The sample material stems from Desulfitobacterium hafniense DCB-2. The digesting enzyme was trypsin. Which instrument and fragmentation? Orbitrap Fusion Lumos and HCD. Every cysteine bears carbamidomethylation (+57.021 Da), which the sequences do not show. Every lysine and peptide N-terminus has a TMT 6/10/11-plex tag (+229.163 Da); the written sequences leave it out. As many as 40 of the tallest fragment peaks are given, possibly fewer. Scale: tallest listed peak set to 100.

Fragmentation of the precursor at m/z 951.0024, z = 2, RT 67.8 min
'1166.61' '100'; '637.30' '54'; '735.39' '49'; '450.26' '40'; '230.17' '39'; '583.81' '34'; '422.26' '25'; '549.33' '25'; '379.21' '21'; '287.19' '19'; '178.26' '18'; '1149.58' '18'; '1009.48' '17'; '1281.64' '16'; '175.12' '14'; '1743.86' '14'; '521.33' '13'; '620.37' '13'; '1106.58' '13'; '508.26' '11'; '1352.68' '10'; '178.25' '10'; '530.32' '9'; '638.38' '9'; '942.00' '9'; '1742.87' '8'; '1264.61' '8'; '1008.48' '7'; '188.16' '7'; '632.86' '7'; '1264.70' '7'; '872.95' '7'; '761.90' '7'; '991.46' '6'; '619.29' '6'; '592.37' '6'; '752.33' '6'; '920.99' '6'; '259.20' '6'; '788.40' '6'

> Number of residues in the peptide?
Its length is 13 residues.

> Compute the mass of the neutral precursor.
1899.990 Da, found by subtracting 1.00728 from the m/z and multiplying the difference by 2.

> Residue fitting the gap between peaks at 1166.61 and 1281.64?
Gap of 115.03 observed, consistent with residue mass 115.03 for asparagine (N) with deamidation.

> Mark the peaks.
175.12: y1 +R | 379.21: y3 +FG | 508.26: y4 +E | 637.30: y5 +E | 752.33: y6 +D | 1166.61: y8 +GK | 583.81: y8 2+ | 1281.64: y9 +N(deam) | 1352.68: y10 +A | 287.19: b1 +G | 450.26: b2 +Y | 549.33: b3 +V | 620.37: b4 +A | 735.39: b5 +N(deam) | 1264.70: b8 +GKD | 632.86: b8 2+ | 761.90: b10 2+ +EE | 619.29: y5-H2O | 1149.58: y8-NH3 | 1264.61: y9-NH3 | 259.20: a1 | 422.26: a2 | 521.33: a3 | 592.37: a4 | 942.00: precursor-H2O 2+ | 530.32: int. N(deam)GK | 230.17: tag ion

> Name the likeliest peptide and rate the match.
1. GYVAN(deam)GKDEEFGR, probability 0.99

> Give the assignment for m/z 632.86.
m/z 632.86, ion b8 2+, the first 8 residues (GYVANGKD), charge 2+.

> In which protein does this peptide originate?
Urocanate reductase (Dhaf_3960, B8FSI5), residues 482 to 494.

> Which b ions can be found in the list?
b1, b2, b3, b4, b5, b8 and b10.

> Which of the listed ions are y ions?
y1, y3, y4, y5, y6, y8, y9 and y10.